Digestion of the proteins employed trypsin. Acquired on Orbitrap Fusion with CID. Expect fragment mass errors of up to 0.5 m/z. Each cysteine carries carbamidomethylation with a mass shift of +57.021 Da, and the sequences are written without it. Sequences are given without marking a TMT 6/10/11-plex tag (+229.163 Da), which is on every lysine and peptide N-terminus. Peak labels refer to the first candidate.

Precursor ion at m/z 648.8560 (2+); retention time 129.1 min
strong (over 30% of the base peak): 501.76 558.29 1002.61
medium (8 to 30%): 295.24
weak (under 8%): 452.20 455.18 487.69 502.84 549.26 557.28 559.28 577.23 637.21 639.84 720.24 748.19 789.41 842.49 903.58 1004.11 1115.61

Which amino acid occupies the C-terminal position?
Tyrosine, i.e. Y.

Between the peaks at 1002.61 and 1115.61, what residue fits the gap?
For a gap of 113.00, the match is leucine or isoleucine (L/I), with residue mass 113.08.

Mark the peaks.
- 1002.61: b8
- 295.24: y2
- 903.58: b7
- 639.84: precursor-H2O++
- 577.23: b3
- 720.24: y7
- 1115.61: b9
- 789.41: b5

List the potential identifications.
IYAPDGGVIY (confident, 99%)

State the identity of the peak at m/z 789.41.
The ion b5 gives the peak at m/z 789.41; it corresponds to the first 5 residues (IYAPD), charge 1+.

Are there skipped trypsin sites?
Zero missed sites.